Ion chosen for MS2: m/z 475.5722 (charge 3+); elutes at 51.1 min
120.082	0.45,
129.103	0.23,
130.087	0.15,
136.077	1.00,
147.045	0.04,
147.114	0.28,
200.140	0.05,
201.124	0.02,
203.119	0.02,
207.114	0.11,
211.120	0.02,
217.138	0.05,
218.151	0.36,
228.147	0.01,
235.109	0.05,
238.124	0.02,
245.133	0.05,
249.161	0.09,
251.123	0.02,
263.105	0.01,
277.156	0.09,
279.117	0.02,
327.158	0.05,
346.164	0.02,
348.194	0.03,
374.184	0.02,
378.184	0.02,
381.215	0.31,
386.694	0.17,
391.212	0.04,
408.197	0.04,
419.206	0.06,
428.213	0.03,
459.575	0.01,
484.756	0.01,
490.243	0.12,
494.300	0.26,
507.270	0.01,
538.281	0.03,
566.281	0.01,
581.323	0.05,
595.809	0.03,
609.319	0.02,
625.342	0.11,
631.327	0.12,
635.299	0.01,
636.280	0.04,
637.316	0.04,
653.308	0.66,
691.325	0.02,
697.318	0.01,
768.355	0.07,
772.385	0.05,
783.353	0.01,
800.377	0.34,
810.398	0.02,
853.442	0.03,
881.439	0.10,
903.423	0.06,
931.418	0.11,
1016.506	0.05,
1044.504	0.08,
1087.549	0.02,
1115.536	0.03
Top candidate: YARFDFMLYAK, 99%
Chemical formula: C69H97N15O16S; Calculated monoisotopic mass: 1423.6958 Da; Precursor mass error: -0.8 ppm; Intensity explained: 88%; Bond coverage: 10 of 10; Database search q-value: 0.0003; Precursor neutral mass: 1423.695 Da
Peak identities: 120.082 F immonium, 129.103 y1-H2O, 130.087 y1-NH3, 136.077 Y immonium, 147.114 y1, 200.140 y2-H2O, 201.124 y2-NH3, 207.114 a2, 217.138 ML-CO internal, 218.151 y2, 228.147 AR internal, 235.109 b2, 245.133 ML internal, 249.161 LY-CO internal, 251.123 FM-CO internal, 263.105 FD internal, 277.156 LY internal, 279.117 FM internal, 327.158 b5²⁺, 348.194 LYA internal, 374.184 b3-NH3, 381.215 y3, 391.212 b3, 408.197 MLY internal, 419.206 RFD internal, 490.243 ARFD internal, 494.300 y4, 538.281 b4, 595.809 y9²⁺, 625.342 y5, 631.327 y10²⁺, 635.299 b5-H2O, 636.280 b5-NH3, 653.308 b5, 772.385 a6, 783.353 b6-NH3, 800.377 b6, 903.423 a7, 931.418 b7, 1016.506 y8-H2O, 1044.504 b8

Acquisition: Digestion: trypsin. Spectra were recorded on Orbitrap Exploris 480 using HCD fragmentation.